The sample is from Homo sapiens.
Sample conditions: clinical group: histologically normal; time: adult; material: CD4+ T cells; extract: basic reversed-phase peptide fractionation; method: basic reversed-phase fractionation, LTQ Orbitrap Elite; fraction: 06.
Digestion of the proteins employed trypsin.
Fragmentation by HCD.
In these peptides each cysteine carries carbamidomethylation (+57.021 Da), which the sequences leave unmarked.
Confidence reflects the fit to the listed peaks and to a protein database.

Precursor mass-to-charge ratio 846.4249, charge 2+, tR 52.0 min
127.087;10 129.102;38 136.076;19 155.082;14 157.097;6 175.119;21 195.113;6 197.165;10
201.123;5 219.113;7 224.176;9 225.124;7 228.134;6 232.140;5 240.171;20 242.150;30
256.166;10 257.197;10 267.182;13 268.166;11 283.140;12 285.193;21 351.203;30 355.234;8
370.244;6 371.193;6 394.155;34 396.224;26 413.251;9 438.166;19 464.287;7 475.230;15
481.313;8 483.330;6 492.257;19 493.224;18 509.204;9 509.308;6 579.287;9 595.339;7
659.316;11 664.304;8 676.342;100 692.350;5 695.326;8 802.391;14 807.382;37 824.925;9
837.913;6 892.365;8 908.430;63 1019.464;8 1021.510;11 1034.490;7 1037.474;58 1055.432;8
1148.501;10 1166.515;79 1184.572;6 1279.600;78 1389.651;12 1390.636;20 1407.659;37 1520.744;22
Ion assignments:
mz,ion
175.119,y1 +R
232.140,y2 +G
492.257,y4 +PY
579.287,y5 +S
676.342,y6 +P
807.382,y7 +M
908.430,y8 +T
1037.474,y9 +E
1166.515,y10 +E
1279.600,y11 +L
1407.659,y12 +Q
1520.744,y13 +L
285.193,b2 +(carb)-KL
413.251,b3 +Q
475.230,y4-17
659.316,y6-17
1019.464,y9-18
1148.501,y10-18
1389.651,y12-18
1390.636,y12-17
695.326,y12-18(2+)
267.182,b2-18
268.166,b2-17
396.224,b3-17
509.308,b4-17
257.197,a2
837.913,parent-17(2+)
242.150,LQ internal
355.234,LQL internal
371.193,QLE internal
136.076,immonium Y
Match: (carb)-KLQLEETMPSPYGR (confident)
PTMs: carbamylation on the N-terminus | Formula: C73H118N20O24S | Mass error: +0.2 ppm | Matched intensity: 67% | From protein: DNA topoisomerase 2-beta (TOP2B, Q02880) | Species: Homo sapiens